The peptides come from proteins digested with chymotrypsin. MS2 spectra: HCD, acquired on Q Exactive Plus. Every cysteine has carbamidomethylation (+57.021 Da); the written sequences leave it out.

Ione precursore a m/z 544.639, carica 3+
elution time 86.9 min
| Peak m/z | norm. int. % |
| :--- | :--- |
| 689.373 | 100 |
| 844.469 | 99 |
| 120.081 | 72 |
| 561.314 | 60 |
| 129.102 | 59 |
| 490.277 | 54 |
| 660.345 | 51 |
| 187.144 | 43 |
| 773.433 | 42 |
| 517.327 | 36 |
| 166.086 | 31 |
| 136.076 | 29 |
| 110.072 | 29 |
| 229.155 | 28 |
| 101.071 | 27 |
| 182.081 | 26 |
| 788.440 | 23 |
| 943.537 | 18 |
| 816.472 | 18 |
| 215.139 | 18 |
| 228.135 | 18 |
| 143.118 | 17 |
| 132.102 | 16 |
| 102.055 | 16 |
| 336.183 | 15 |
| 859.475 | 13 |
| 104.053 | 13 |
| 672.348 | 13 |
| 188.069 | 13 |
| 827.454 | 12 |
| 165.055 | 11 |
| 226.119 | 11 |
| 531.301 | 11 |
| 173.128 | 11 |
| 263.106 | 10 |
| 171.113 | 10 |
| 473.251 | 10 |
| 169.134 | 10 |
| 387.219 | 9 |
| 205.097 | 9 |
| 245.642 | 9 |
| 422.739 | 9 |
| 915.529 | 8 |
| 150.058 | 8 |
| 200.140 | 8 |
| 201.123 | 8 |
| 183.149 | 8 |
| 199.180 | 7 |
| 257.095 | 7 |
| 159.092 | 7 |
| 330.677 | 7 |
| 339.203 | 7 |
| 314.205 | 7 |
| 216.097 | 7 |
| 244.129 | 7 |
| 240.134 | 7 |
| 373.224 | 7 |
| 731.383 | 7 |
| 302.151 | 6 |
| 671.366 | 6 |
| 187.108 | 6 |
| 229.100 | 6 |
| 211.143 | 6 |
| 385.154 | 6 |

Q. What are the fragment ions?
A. 101.071 imm. Q, 102.055 imm. E, 120.081 b2-NH3++, 143.118 AV-CO internal, 166.086 y1, 171.113 AV internal, 200.140 VQ-CO internal, 228.135 VQ internal, 245.642 y4++, 330.677 b5++, 387.219 b6++, 422.739 b7++, 473.251 y4-NH3, 490.277 y4, 531.301 b4, 561.314 y5, 660.345 b5, 672.348 y6-NH3, 689.373 y6, 773.433 b6, 788.440 y7, 816.472 a7, 844.469 b7, 859.475 y8, 943.537 b8

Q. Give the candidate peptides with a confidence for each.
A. VRFQELAVQAPRAF [firm, 99%]